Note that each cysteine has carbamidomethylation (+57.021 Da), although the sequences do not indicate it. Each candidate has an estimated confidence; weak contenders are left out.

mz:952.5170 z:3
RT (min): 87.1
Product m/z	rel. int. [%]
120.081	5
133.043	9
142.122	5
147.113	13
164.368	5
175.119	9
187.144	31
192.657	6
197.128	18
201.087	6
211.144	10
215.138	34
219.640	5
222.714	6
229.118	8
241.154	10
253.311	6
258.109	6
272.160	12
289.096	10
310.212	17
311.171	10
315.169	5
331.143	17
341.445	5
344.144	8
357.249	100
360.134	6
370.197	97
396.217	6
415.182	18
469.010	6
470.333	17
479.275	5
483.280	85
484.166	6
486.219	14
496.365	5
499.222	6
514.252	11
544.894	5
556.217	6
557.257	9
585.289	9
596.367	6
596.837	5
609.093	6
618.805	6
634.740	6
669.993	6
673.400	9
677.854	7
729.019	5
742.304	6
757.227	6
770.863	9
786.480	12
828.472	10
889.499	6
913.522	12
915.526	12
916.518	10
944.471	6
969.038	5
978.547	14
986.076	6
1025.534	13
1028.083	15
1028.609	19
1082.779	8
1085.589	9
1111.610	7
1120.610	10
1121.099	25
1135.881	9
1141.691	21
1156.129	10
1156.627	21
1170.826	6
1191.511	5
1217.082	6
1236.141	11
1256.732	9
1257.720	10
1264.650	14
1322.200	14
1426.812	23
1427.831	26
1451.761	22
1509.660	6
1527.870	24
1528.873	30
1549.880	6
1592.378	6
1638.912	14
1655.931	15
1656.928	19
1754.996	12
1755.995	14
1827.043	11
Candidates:
* ITLGCAADVEAVQTGLDLLEILRQEK [0.90]
Modifications: only the fixed ones | Chemical formula: C123H211N33O42S | Theoretical neutral mass: 2854.5110 Da | Precursor error: +6.4 ppm | Intensity explained: 40% | Protein match: 2',3'-cyclic-nucleotide 3'-phosphodiesterase (CNP, P09543) | Organism: Homo sapiens
Assigned peaks:
147.113 y1
673.400 y5
786.480 y6
915.526 y7
1028.609 y8
1141.691 y9
1256.732 y10
1426.812 y12
1527.870 y13
1655.931 y14
828.472 y14(2+)
1754.996 y15
913.522 y16(2+)
1120.610 y20(2+)
1156.129 y21(2+)
1236.141 y22(2+)
1264.650 y23(2+)
215.138 b2
1638.912 y14-17
969.038 y17-18(2+)
1111.610 y20-18(2+)
197.128 b2-18
310.212 b3-18
187.144 a2
258.109 internal AAD
272.160 internal TLG
289.096 internal GCA
331.143 internal LGC
344.144 internal DVE
360.134 internal GCAA
415.182 internal ADVE
133.043 Imm-C(cam)
1156.627 y21(2+) isotope
1528.873 y13 isotope
1656.928 y14 isotope
1755.995 y15 isotope

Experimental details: The specimen is from Homo sapiens. Sample details: clinical group: histologically normal; time: adult; material: frontal cortex; extract: basic reversed-phase peptide fractionation; method: basic reversed-phase fractionation, LTQ Orbitrap Elite; fraction: 11. Precursors were fragmented using HCD.